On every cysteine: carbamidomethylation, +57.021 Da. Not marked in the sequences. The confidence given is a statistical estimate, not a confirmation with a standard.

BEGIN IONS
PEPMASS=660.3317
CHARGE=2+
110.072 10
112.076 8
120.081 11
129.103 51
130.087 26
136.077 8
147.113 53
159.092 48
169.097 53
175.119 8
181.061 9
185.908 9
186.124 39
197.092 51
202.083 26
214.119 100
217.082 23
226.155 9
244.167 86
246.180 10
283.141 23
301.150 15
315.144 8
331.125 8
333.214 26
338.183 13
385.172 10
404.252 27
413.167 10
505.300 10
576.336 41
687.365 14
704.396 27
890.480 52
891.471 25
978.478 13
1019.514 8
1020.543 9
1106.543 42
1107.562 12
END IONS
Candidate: VNSEWQATASVK
Estimated confidence: high, 99%
PTMs: none | Mass error: -2.2 ppm | Neutral mass: 1318.649 Da
Peak annotations: 129.103 = y1-H2O | 130.087 = y1-NH3 | 147.113 = y1 | 159.092 = immonium W | 186.124 = a2 | 197.092 = b2-NH3 | 202.083 = internal NS | 214.119 = b2 | 217.082 = internal SE | 246.180 = y2 | 283.141 = b3-H2O | 301.150 = b3 | 315.144 = internal WQ | 331.125 = internal NSE | 333.214 = y3 | 404.252 = y4 | 413.167 = b4-NH3 | 505.300 = y5 | 576.336 = y6 | 687.365 = y7-NH3 | 704.396 = y7 | 890.480 = y8 | 1019.514 = y9 | 1106.543 = y10

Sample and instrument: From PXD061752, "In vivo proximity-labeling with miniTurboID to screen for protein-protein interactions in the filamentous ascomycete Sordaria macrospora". The origin of the sample is Sordaria macrospora. Mycelium grown 3 days in BMM, biotin pulse; lysis, Strep-Tactin affinity capture of biotinylated proteins, SDS-PAGE, in-gel trypsin digestion, C18 StageTips; nanoLC C18 on Q Exactive HF, data-dependent top10 HCD; MaxQuant LFQ. Sample conditions: material: mycelium, biotin affinity-enriched proteins; medium: Biomalt maize medium. Proteins were proteolysed with trypsin. Instrument of acquisition: Q Exactive HF. Where isotope peaks gave a fragment's charge, it was converted to its singly charged m/z.